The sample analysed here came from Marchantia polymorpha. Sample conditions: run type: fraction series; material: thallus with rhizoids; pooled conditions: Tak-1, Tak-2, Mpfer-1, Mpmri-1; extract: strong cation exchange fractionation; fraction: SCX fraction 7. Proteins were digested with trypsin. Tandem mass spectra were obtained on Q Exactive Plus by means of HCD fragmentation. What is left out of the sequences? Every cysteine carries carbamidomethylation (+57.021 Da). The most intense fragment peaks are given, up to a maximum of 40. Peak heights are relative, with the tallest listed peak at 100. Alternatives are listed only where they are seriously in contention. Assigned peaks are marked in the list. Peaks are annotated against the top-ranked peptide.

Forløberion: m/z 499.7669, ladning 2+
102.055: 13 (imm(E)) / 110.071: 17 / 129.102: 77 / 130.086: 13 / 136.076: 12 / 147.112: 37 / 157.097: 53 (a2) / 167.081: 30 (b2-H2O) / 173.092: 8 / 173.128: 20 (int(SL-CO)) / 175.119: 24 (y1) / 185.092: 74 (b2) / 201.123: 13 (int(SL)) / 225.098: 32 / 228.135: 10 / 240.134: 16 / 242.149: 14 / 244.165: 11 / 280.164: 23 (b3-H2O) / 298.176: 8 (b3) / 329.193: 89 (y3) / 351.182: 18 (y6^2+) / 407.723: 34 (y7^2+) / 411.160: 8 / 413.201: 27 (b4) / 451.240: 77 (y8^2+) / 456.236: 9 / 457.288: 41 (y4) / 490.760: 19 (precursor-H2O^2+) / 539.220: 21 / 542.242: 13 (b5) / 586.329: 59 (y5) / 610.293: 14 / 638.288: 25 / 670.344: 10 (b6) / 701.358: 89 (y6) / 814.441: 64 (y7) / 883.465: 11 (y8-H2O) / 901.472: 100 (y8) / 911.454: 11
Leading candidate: PSLDEKPGR
Chance of being right: 99%
Elemental formula: C42H71N13O15; Precursor error: -0.0 ppm; Explained intensity: 73%